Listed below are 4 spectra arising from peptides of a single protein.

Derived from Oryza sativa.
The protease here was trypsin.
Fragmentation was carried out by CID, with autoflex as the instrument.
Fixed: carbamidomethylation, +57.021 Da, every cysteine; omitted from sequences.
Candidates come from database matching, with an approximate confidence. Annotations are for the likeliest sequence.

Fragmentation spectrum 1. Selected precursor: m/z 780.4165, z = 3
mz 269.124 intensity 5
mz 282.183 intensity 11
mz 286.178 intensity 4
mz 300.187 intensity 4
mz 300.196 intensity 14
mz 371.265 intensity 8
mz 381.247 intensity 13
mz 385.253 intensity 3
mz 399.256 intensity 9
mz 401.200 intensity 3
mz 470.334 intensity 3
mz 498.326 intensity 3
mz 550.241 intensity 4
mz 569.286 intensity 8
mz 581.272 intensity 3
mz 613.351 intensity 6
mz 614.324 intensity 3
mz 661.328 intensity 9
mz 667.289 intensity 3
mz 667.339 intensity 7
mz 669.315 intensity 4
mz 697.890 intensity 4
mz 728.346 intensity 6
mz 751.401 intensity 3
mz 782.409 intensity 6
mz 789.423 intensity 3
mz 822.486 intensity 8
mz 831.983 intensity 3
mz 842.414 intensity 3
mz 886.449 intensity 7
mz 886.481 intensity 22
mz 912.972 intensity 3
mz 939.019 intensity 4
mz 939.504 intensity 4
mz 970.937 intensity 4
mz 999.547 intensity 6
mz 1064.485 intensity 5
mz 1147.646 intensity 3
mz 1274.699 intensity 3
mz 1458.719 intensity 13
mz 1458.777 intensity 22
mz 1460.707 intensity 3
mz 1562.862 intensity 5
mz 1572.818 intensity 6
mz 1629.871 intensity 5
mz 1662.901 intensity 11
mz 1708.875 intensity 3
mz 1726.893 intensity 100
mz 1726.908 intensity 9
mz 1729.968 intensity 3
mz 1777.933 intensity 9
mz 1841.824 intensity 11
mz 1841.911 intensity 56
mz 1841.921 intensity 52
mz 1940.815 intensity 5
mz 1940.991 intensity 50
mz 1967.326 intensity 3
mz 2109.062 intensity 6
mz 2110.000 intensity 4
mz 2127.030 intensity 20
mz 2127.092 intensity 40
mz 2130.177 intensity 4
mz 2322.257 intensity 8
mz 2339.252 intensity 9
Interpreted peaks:
661.328: y5
789.423: y6 +K
886.481: y7 +P
999.547: y8 +I
1274.699: y11 +GAF
1458.777: y13 +PS
1572.818: y14 +N
1629.871: y15 +G
1726.893: y16 +P
1841.921: y17 +N(+0.98)
1940.991: y18 +V
2127.092: y20 +SV
300.196: b3 +LVS
399.256: b4 +V
498.326: b5 +V
613.351: b6 +N(+0.98)
822.486: y7-64
1662.901: y16-64
1708.875: y16-18
1777.933: y17-64
2109.062: y20-18
282.183: b3-18
381.247: b4-18
371.265: a4
470.334: a5
2339.252: parent
269.124: int(PGN)
286.178: int(VSV)
401.200: int(SVVN(+0.98))
Match: LVSVVN(+0.98)PGNPSGAFIPKPM(+15.99)LER
Assignment confidence: near certain
Not ruled out: none close

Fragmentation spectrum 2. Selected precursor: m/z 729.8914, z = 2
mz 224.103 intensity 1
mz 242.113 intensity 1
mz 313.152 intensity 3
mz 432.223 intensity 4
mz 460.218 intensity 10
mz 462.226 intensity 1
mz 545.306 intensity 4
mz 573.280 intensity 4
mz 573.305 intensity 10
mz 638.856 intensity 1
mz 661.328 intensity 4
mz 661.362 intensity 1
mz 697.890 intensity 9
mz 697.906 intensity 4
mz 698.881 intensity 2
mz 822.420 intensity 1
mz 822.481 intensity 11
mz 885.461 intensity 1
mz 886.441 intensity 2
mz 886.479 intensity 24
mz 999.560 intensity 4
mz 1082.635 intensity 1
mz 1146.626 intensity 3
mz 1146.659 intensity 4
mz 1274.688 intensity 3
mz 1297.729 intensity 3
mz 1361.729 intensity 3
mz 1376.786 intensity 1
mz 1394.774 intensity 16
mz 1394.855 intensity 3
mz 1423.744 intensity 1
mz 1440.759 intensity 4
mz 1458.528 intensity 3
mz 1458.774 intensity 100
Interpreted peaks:
661.328: y5
886.479: y7 +PK
999.560: y8 +I
1146.626: y9 +F
1274.688: y11 +GA
1361.729: y12 +S
242.113: b3 +PSG
313.152: b4 +A
460.218: b5 +F
573.305: b6 +I
822.481: y7-64
1082.635: y9-64
1297.729: y12-64
224.103: b3-18
432.223: a5
545.306: a6
697.890: parent-64^2+
1458.774: parent
Match: PSGAFIPKPM(+15.99)LER
Assignment confidence: near certain
Not ruled out: none close

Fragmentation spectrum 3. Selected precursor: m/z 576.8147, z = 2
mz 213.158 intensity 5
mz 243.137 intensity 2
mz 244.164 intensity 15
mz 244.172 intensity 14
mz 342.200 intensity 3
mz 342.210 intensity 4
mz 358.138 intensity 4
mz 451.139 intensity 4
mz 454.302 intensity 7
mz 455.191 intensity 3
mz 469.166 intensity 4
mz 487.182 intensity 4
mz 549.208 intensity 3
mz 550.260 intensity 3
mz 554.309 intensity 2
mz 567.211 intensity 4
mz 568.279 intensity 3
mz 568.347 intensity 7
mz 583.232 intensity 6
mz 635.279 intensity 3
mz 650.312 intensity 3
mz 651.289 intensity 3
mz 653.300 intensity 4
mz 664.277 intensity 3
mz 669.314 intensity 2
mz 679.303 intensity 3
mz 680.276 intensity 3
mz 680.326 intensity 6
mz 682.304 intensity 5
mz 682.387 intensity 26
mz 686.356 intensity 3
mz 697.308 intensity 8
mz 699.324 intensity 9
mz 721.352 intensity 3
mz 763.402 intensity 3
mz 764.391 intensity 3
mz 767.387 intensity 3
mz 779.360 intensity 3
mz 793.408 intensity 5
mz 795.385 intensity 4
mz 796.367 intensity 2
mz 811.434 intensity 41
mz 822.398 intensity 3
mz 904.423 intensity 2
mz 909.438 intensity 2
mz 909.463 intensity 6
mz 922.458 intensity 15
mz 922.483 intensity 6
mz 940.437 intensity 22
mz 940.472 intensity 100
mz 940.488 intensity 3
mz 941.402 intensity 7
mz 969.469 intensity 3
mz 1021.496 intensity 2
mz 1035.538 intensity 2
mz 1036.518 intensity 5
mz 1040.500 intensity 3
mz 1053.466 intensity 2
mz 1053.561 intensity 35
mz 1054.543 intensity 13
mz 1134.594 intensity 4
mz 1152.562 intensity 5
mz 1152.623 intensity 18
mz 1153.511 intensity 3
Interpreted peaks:
244.164: y2 +PK
454.302: y4 +PI
568.347: y5 +N
682.387: y6 +N
811.434: y7 +E
940.472: y8 +Q(+0.98)
1053.561: y9 +L
213.158: b2 +VL
342.200: b3 +Q(+0.98)
699.324: b6 +ENN
909.463: b8 +PI
793.408: y7-18
922.458: y8-18
1035.538: y9-18
1036.518: y9-17
682.304: b6-17
779.360: b7-17
1152.623: parent
358.138: int(ENN)
455.191: int(ENNP)
Match: VLQ(+0.98)ENNPIPK
Assignment confidence: near certain
Not ruled out: none close

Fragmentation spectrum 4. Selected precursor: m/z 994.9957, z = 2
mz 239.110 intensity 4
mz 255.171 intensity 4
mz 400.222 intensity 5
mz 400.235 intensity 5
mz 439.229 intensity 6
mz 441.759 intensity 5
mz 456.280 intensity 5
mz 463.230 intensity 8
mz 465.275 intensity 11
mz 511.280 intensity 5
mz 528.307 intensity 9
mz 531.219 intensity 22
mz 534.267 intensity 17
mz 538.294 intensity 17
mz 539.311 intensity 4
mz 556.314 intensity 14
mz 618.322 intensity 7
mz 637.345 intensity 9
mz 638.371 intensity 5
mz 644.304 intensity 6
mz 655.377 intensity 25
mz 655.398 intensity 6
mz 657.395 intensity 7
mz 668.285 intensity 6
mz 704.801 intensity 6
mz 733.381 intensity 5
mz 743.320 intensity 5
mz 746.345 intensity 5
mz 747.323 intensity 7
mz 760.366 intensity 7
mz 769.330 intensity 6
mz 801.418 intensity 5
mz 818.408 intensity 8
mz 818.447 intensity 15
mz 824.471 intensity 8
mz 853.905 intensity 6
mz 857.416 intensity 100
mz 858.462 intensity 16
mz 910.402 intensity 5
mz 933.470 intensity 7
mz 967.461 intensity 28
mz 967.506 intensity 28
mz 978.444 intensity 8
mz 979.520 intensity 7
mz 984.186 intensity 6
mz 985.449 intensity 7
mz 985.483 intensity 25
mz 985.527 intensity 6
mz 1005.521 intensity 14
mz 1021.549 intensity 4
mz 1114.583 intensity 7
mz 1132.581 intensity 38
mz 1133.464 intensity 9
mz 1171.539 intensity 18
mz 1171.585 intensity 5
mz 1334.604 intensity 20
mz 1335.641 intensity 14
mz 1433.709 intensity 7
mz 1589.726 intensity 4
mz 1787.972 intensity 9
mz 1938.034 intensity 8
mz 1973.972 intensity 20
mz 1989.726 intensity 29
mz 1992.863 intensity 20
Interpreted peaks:
463.230: y4
534.267: y5 +A
760.366: y7 +PE
857.416: y8 +P
985.483: y9 +Q
1171.539: y10 +W
1334.604: y11 +Y
1433.709: y12 +V
400.222: b4
556.314: b6 +GV
655.377: b7 +V
818.447: b8 +Y
1132.581: b10 +WQ
967.461: y9-18
439.229: b5-18
538.294: b6-18
801.418: b8-17
1114.583: b10-18
Match: SLAQGVVYWQPPEAAMNK
Assignment confidence: near certain
Not ruled out: none close

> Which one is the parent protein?
Os01g0178000 protein (P0509B06.2-1, A2ZPW5).

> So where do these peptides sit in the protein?
SLAQGVVYWQPPEAAMNK (34-51), VLQENNPIPK (158-167), LVSVVNPGNPSGAFIPKPMLER (168-189), PSGAFIPKPMLER (177-189).

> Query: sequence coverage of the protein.
Out of 394 residues, 50; that is 13%.